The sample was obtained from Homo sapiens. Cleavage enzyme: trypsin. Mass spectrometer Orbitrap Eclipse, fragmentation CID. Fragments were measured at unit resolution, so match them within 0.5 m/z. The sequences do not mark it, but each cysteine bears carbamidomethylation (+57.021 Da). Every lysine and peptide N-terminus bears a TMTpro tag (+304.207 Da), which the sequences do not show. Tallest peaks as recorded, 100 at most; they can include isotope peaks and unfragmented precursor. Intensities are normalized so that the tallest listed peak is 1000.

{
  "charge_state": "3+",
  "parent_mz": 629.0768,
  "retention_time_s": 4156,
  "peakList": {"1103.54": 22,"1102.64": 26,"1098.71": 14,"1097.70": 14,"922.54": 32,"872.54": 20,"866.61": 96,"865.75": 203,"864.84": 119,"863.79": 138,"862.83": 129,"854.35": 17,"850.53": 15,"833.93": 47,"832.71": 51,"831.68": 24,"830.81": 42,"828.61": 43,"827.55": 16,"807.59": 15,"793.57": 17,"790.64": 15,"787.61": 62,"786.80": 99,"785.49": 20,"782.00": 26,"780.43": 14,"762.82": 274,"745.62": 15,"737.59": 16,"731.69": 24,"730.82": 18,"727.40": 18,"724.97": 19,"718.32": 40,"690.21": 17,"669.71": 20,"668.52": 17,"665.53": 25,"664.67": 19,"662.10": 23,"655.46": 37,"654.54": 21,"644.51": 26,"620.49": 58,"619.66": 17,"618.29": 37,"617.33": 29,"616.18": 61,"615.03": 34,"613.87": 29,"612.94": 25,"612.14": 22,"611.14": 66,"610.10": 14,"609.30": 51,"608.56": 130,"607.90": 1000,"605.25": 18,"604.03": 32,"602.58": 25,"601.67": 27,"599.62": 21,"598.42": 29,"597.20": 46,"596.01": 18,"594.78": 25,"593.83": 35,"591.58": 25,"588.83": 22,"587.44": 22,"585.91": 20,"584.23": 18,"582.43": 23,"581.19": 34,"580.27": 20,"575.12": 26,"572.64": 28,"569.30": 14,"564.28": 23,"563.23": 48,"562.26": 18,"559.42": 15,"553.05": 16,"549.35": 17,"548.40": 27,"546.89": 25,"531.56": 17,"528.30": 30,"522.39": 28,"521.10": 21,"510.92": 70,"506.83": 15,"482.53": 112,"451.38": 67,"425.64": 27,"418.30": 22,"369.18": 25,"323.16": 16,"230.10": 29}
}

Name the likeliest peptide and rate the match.
KLLGPLGM[+15.9949]K
Confidence: 0.99

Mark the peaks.
451.38 is y1, 655.46 is y3, 865.75 is y5, 922.54 is y6, 482.53 is b3++, 607.90 is b6-NH3++, 866.61 is y5 iso1

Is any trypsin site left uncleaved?
1, after K1.

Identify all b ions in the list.
b3.